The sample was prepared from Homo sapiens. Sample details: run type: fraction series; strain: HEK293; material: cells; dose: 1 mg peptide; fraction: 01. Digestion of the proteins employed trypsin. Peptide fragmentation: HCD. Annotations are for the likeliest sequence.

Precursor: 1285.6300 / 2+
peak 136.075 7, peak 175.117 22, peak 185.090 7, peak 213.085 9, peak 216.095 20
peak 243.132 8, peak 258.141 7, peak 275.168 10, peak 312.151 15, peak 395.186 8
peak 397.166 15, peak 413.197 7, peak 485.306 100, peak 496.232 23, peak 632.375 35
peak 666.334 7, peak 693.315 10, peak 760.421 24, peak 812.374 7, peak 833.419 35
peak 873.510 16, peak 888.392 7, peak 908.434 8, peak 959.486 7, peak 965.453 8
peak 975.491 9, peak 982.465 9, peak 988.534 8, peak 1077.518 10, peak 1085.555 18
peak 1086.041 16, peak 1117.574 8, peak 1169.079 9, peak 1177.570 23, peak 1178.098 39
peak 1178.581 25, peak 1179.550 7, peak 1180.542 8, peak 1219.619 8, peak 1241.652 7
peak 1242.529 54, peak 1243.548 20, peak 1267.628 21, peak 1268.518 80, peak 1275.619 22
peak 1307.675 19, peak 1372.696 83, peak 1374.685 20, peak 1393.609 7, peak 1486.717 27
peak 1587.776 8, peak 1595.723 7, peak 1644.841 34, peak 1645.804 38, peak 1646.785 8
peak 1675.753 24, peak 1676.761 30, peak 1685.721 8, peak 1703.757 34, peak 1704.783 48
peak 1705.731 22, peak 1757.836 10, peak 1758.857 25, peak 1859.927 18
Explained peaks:
275.168,y2 +QK
485.306,y4 +PI
632.375,y5 +F
760.421,y6 +Q
873.510,y7 +I
988.534,y8 +D
1117.574,y9 +E
1372.696,y12 +PGT
1645.804,y15 +GTN[Deamidated]
1758.857,y16 +L
1859.927,y17 +T
1086.041,y20(2+) +PDV
1178.098,y22(2+) +PS
216.095,b2 +NT
812.374,b8
982.465,b10 +LG
258.141,y2-NH3
1077.518,y20-NH3(2+)
1169.079,y22-H2O(2+)
1219.619,y23-H2O(2+)
693.315,b7-H2O
908.434,b9-NH3
965.453,b10-NH3
1180.542,b12-H2O
185.090,int PS
213.085,int PD
312.151,int PDV
397.166,int PSPD
413.197,int PDVT
496.232,int PSPDV
Peptide: NTPSPDVTLGTN[Deamidated]PGTEDIQFPIQK
Confidence: confident
Mods: deamidation on N12
Molecular formula: C112H176N28O41
Calculated mass: 2569.2548 Da
Precursor error: -3.6 ppm
Protein match: SURP and G-patch domain-containing protein 2 (SUGP2, Q8IX01)
Protein's organism: Homo sapiens
Measured neutral mass: 2569.245 Da